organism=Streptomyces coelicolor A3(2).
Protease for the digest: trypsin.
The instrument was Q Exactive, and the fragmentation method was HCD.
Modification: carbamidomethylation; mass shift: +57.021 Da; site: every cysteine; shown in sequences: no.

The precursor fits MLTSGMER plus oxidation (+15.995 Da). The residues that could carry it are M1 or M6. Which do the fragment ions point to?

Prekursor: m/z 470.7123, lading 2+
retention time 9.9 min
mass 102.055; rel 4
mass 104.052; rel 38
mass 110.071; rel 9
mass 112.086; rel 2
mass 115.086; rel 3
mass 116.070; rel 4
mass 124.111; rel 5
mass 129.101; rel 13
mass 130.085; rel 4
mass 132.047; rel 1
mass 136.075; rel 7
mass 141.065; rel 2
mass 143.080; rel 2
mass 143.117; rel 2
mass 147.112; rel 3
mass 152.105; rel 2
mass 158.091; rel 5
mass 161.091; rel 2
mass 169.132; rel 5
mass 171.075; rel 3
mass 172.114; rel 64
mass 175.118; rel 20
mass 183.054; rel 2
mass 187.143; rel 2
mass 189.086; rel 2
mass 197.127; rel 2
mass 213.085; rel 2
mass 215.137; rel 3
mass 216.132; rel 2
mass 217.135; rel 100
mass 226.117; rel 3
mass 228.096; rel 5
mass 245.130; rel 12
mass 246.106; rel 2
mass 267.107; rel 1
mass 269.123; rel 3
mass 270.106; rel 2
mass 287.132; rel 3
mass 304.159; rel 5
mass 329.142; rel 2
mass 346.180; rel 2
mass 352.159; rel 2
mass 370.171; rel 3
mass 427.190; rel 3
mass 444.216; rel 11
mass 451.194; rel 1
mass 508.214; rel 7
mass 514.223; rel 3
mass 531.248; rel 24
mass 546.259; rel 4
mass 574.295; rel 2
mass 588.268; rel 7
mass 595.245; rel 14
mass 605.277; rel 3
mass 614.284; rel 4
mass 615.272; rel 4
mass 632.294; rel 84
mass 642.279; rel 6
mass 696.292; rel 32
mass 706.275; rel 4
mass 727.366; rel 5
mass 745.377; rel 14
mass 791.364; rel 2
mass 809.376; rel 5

Agreement with b2 at 245.130, y5 at 595.245 and y6 at 696.292 is found for M6 but not for M1. M6 carries the modification: MLTSGM[+15.9949]ER.

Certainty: 0.99
Peak annotations: 175.118: y1 | 304.159: y2 | 451.194: y3 | 508.214: y4 | 595.245: y5 | 696.292: y6 | 809.376: y7 | 245.130: b2 | 346.180: b3 | 158.091: y1-17 | 287.132: y2-17 | 444.216: y4-64 | 531.248: y5-64 | 632.294: y6-64 | 745.377: y7-64 | 791.364: y7-18 | 217.135: a2 | 161.091: int(TS-28) | 171.075: int(TS-18) | 187.143: int(LT-28) | 189.086: int(TS) | 197.127: int(LT-18) | 215.137: int(LT) | 228.096: int(TSG-18) | 246.106: int(TSG) | 102.055: immonium E | 104.052: immonium M | 112.086: immonium R-17